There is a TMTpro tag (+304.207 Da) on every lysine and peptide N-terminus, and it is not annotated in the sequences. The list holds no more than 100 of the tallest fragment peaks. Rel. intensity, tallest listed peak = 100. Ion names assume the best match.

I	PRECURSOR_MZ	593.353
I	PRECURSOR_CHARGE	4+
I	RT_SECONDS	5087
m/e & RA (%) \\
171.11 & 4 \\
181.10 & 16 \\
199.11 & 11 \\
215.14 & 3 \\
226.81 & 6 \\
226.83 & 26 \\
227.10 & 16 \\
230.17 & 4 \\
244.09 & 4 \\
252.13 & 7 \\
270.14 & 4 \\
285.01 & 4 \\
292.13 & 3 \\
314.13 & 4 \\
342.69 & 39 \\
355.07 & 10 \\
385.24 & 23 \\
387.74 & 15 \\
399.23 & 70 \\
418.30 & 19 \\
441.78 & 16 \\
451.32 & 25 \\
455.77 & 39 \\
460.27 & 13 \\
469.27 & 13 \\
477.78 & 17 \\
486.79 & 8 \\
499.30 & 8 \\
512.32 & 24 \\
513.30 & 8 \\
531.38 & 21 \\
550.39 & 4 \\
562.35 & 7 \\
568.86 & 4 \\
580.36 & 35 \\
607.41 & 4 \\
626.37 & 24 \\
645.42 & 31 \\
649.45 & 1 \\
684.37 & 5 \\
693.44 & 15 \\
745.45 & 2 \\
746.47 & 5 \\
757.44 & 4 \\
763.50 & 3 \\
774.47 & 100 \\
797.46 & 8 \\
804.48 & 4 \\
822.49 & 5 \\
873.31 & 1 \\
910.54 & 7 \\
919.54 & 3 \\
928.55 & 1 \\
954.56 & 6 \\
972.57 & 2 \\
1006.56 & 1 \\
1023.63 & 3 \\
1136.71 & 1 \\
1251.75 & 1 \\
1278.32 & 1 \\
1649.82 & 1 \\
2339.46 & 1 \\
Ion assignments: 451.32 y1+ | 580.36 y2+ | 693.44 y3+ | 822.49 y4+ | 919.54 y5+ | 460.27 y5++ | 1006.56 y6+ | 684.37 b4+ | 342.69 b4++ | 797.46 b5+ | 399.23 b5++ | 910.54 b6+ | 455.77 b6++ | 1023.63 b7+ | 512.32 b7++ | 1136.71 b8+ | 568.86 b8++ | 1251.75 b9+ | 626.37 b9++ | 562.35 y2-H2O+ | 804.48 y4-H2O+ | 199.11 PE-CO internal | 227.10 PE internal | 314.13 SPE internal
Ranking:
* HGANLILLDISPEIEK 99%
Mods: only the fixed ones
Explained intensity: 47%
Bond coverage: 12 of 15
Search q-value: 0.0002

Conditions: Digested with trypsin. What were the spectra measured on? Orbitrap Fusion Lumos.